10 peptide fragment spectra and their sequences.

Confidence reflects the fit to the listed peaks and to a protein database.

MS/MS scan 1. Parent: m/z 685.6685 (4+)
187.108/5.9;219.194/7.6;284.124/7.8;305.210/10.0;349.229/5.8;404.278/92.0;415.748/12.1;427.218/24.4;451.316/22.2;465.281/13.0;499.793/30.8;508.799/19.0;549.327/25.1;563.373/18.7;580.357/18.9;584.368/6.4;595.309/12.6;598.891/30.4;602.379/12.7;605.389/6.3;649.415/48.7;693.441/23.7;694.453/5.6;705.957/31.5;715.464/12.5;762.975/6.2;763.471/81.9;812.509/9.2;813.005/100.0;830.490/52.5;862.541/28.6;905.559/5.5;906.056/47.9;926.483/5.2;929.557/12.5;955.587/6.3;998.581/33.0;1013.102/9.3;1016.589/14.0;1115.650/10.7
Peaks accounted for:
y1+: 451.316
y2+: 580.357
y3+: 693.441
y4++: 563.373
y5++: 598.891
y6++: 649.415
y7++: 705.957
y8++: 763.471
y9++: 813.005
y10++: 862.541
y11++: 906.056
y12++: 955.587
y13++: 1013.102
b1+: 404.278
b3+: 602.379
b4+: 715.464
b5+: 830.490
b6+: 929.557
b7+: 1016.589
b8+: 1115.650
b3-H2O+: 584.368
b7-H2O+: 998.581
int(VS): 187.108
int(PTID): 427.218
int(TAK(itraq8)): 605.389
whole tag: 305.210
Possible sequences:
#1 (itraq8)-VPTIDVSVVDLTAK(itraq8)LEK(itraq8) (almost certain, 99%)
Calculated monoisotopic mass: 2738.6562 Da
Precursor mass error: -4.1 ppm
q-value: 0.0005
Protein: Glyceraldehyde-3-phosphate dehydrogenase (GapC1, Q9M7R4)
Measured neutral mass: 2738.645 Da

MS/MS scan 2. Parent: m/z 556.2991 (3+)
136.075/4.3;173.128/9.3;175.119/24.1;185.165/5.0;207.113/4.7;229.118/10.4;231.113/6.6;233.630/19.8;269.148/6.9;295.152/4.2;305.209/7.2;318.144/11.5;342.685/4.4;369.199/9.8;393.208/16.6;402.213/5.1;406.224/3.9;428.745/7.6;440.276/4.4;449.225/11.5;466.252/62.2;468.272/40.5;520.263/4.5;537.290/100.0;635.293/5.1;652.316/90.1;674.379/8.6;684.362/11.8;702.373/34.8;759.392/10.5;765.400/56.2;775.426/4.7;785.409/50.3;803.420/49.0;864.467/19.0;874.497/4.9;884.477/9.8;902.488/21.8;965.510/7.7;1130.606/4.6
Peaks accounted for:
y1+: 175.119
y3+: 369.199
y4+: 466.252
y4++: 233.630
y5+: 537.290
y5++: 269.148
y6+: 652.316
y7+: 765.400
y8+: 864.467
y9+: 965.510
b1+: 468.272
b3+: 702.373
b4+: 803.420
b5+: 902.488
b7+: 1130.606
y2-NH3+: 295.152
y4-NH3+: 449.225
y5-NH3+: 520.263
y6-NH3+: 635.293
y6-NH3++: 318.144
b3-H2O+: 684.362
b4-H2O+: 785.409
b5-H2O+: 884.477
a1+: 440.276
a3+: 674.379
a4+: 775.426
a5+: 874.497
int(ID): 229.118
imm Y: 136.075
Possible sequences:
#1 (itraq8)-YSFTVIDAPGHR (almost certain, 99%)
Calculated monoisotopic mass: 1665.8782 Da
Precursor mass error: -1.6 ppm
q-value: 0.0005
Protein: Elongation factor 1 alpha (Q5EUA2)
Measured neutral mass: 1665.875 Da

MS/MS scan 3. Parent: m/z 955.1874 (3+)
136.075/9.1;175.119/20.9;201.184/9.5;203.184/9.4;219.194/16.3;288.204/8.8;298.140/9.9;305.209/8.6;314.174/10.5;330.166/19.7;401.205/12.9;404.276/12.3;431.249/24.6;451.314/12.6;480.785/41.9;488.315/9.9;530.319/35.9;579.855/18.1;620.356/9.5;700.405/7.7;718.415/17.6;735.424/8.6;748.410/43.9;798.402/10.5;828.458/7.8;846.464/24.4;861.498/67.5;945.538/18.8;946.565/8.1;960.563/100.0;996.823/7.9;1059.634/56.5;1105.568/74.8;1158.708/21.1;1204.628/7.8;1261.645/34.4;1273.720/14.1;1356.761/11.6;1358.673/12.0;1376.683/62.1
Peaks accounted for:
y1+: 175.119
y2+: 288.204
y4+: 488.315
y6+: 718.415
y7+: 846.464
y8+: 945.538
y9+: 1105.568
y10+: 1204.628
y11+: 1261.645
y12+: 1376.683
b1+: 404.276
b3+: 620.356
b5+: 748.410
b6+: 861.498
b7+: 960.563
b8+: 1059.634
b9+: 1158.708
b10+: 1273.720
y6-H2O+: 700.405
y7-H2O+: 828.458
y12-H2O+: 1358.673
b11-H2O+: 1356.761
int(DTI): 330.166
Possible sequences:
#1 (itraq8)-VTDGALVVVDTIDGVC(cam)VQTETVLR (almost certain, 99%)
Calculated monoisotopic mass: 2862.5315 Da
Precursor mass error: +3.1 ppm
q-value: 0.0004
Protein: Tr-type G domain-containing protein (PTTT1_LOCUS10886, A0A8J9X1A3)
Measured neutral mass: 2862.540 Da

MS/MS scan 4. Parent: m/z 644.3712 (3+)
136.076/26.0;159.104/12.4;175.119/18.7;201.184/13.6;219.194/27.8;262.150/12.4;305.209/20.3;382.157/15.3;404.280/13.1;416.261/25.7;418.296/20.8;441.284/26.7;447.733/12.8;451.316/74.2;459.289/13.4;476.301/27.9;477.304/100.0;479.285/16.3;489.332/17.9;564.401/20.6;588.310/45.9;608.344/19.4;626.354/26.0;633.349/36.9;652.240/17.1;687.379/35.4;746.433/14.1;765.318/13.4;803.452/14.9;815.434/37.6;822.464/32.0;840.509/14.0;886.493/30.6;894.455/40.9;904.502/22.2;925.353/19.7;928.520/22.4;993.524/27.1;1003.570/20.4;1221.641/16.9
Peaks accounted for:
y1+: 175.119
y4+: 416.261
y6+: 588.310
y7+: 687.379
y8+: 815.434
y9+: 928.520
b1+: 404.280
b3+: 633.349
b4+: 746.433
b5+: 803.452
b6+: 904.502
b7+: 1003.570
b6-H2O+: 886.493
Possible sequences:
#1 (itraq8)-VDNIGTVLQVGDGIAR (almost certain, 99%)
Calculated monoisotopic mass: 1930.0790 Da
Precursor mass error: +6.6 ppm
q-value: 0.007
Protein: ATP synthase subunit alpha, chloroplastic (atpA, A0T0F1)
Measured neutral mass: 1930.092 Da

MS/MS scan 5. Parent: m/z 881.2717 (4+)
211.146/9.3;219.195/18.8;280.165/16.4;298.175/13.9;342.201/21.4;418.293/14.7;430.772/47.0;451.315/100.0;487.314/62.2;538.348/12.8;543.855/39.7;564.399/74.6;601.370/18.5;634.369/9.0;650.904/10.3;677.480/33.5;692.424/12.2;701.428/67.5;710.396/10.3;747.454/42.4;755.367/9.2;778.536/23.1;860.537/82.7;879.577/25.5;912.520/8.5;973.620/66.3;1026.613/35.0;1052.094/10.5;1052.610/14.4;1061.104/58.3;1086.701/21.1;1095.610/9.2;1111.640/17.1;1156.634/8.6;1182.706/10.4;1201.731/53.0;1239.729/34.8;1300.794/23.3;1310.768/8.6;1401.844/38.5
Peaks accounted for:
y1+: 451.315
y2+: 564.399
y3+: 677.480
y4+: 778.536
y5+: 879.577
y6+: 1026.613
y8+: 1182.706
y9+: 1239.729
y10+: 1310.768
y15++: 912.520
y18++: 1061.104
y19++: 1111.640
b1+: 418.293
b3+: 634.369
b4+: 747.454
b5+: 860.537
b6+: 973.620
b7+: 1086.701
b8+: 1201.731
b9+: 1300.794
b10+: 1401.844
y18-H2O++: 1052.094
y18-NH3++: 1052.610
b2-H2O+: 487.314
int(VTP-H2O): 280.165
int(VTP): 298.175
int(LLD): 342.201
Possible sequences:
#1 (itraq8)-LSELLLLDVTPLSLGLETAGGVM(ox)TTLIK(itraq8) (almost certain, 99%)
Calculated monoisotopic mass: 3521.0503 Da
Precursor mass error: +2.1 ppm
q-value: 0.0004
Protein: Protein heat shock protein Hsp70 (HSP70A, B7FQ84)
Measured neutral mass: 3521.058 Da

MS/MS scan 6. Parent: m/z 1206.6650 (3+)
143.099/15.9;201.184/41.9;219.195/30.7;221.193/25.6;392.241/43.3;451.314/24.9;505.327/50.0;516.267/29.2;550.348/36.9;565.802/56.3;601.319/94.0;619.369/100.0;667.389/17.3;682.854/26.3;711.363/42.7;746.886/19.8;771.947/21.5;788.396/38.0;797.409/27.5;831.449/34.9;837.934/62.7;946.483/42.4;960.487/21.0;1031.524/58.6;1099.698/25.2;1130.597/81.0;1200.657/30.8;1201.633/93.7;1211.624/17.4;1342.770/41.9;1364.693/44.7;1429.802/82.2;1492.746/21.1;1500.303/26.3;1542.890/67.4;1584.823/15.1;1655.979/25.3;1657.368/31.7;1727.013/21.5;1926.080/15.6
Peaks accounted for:
y1+: 451.314
y3+: 667.389
y4+: 1099.698
y4++: 550.348
y7+: 1342.770
y8+: 1429.802
y9+: 1542.890
y9++: 771.947
y10+: 1655.979
y11+: 1727.013
y13+: 1926.080
y24++: 1500.303
b1+: 392.241
b2+: 505.327
b3+: 619.369
b5+: 831.449
b6+: 960.487
b7+: 1031.524
b8+: 1130.597
b9+: 1201.633
b10+: 1364.693
b12+: 1492.746
prec-H2O+++: 1200.657
Possible sequences:
#1 (itraq8)-SINPDEAVAYGATVQAAILSGADK(itraq8)SEK(itraq8) (almost certain, 99%)
Calculated monoisotopic mass: 3616.9716 Da
Precursor mass error: +0.4 ppm
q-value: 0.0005
Protein: Protein heat shock protein Hsp70 (HSP70A, B7FQ84)
Measured neutral mass: 3616.973 Da

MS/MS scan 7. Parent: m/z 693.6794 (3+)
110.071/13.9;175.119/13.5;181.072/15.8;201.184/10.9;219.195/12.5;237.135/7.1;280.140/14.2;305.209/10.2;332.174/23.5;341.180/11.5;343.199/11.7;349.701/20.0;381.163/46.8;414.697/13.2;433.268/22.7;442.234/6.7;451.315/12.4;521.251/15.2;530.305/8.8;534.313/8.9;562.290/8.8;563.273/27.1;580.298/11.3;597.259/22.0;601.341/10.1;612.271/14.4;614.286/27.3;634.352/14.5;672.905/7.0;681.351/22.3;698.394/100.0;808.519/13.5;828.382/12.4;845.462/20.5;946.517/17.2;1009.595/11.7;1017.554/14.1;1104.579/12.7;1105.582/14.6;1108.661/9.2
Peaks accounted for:
y1+: 175.119
y4+: 530.305
y5+: 601.341
y6+: 698.394
y6++: 349.701
y7+: 845.462
y8+: 946.517
y9+: 1017.554
y10+: 1104.579
b1+: 433.268
b2+: 534.313
b3+: 681.351
b4+: 828.382
y10+ M+1: 1105.582
Possible sequences:
#1 (itraq8)-QTM(ox)M(ox)FSATFPANIQR (almost certain, 99%)
Calculated monoisotopic mass: 2078.0232 Da
Precursor mass error: -3.3 ppm
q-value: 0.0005
Protein: RNA helicase (PTTT1_LOCUS12444, A0A8J9X0P2)
Measured neutral mass: 2078.016 Da

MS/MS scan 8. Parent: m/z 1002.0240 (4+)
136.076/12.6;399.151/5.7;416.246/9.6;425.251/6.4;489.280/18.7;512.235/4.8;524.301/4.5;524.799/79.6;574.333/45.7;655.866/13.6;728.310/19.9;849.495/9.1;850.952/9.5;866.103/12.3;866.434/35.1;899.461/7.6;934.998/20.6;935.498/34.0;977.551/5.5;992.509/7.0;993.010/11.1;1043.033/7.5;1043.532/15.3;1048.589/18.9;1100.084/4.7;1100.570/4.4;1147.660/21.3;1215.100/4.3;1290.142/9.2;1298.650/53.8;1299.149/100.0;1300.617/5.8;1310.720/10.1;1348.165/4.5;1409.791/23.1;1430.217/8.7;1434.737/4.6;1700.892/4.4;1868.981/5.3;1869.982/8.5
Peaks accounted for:
y16+: 1700.892
y16++: 850.952
y18+: 1868.981
y18++: 934.998
y19++: 992.509
y20++: 1043.033
y25++: 1298.650
y25+++: 866.103
y26++: 1348.165
b6+: 849.495
b7+: 977.551
b8+: 1048.589
b9+: 1147.660
b10+: 1310.720
b11+: 1409.791
y25-NH3++: 1290.142
int(PADD): 399.151
int(PADDL): 512.235
imm Y: 136.076
y25+++ M+1: 866.434
y18++ M+1: 935.498
y19++ M+1: 993.010
y20++ M+1: 1043.532
y25++ M+1: 1299.149
y18+ M+1: 1869.982
Possible sequences:
#1 (itraq8)-GSITSVQAVYVPADDLTDPAPATTFAHLDATTVLSR (highly likely, 90%)
Calculated monoisotopic mass: 4004.0685 Da
Precursor mass error: -0.4 ppm
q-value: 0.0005
Protein: ATP synthase subunit beta (atpB, B7FS46)
Measured neutral mass: 4004.067 Da

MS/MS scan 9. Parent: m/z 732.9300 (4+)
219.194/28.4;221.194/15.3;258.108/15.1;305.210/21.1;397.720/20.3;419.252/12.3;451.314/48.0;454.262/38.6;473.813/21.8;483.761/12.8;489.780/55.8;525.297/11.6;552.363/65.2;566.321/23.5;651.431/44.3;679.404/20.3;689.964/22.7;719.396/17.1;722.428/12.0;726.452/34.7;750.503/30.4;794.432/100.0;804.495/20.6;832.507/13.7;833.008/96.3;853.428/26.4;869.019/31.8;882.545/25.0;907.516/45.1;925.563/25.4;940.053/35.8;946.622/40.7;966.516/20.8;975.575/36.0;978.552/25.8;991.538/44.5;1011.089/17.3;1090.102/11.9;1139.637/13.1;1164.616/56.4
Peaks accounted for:
y1+: 451.314
y2+: 552.363
y3+: 651.431
y4+: 750.503
y6+: 946.622
y6++: 473.813
y7++: 689.964
y9++: 804.495
y10++: 833.008
y11++: 882.545
y12++: 940.053
y13++: 975.575
y14++: 1011.089
b1+: 419.252
b2+: 566.321
b3+: 679.404
b4+: 794.432
b5+: 907.516
b6+: 978.552
b8+: 1164.616
b13++: 991.538
int(AAD): 258.108
int(GNDK(itraq8)): 719.396
whole tag: 305.210
Possible sequences:
#1 (itraq8)-NFLDLAADVGNDK(itraq8)PVVVTK(itraq8) at M+1 (highly likely, 90%)
Calculated monoisotopic mass: 2926.6896 Da
Measured neutral mass: 2927.691 Da (M+1 peak)

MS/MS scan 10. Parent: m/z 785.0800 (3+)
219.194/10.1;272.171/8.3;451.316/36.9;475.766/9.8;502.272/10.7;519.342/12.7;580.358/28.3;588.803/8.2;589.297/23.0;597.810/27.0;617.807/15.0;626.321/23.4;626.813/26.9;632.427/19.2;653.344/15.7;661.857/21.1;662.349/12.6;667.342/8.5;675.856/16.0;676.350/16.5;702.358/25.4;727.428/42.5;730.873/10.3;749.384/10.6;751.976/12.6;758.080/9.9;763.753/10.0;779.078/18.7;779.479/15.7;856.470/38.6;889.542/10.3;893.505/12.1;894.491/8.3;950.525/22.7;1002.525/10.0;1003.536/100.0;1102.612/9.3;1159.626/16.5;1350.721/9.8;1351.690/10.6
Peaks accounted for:
y1+: 451.316
y2+: 580.358
y3+: 727.428
y4+: 856.470
y5+: 1003.536
y5++: 502.272
y6+: 1102.612
y7+: 1159.626
y9++: 702.358
y10++: 730.873
b2+: 519.342
b3+: 632.427
b5+: 893.505
b6+: 950.525
prec-CH4SO+++: 763.753
prec-H2O+++: 779.078
Possible sequences:
#1 (itraq8)-TIIM(ox)NGPM(ox)GVFEFEK(itraq8) (almost certain, 99%)
Calculated monoisotopic mass: 2352.2319 Da
Precursor mass error: -5.8 ppm
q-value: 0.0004
Protein: Phosphoglycerate kinase (PGK1, Q9M7P7)
Measured neutral mass: 2352.218 Da

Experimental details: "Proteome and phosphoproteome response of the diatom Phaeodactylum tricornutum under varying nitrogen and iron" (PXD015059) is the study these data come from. Sample origin: Phaeodactylum tricornutum. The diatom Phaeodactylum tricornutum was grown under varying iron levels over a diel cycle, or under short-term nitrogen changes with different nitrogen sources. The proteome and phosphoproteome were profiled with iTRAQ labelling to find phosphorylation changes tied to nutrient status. For digestion, trypsin was used. The measurements were made on LTQ Orbitrap Velos.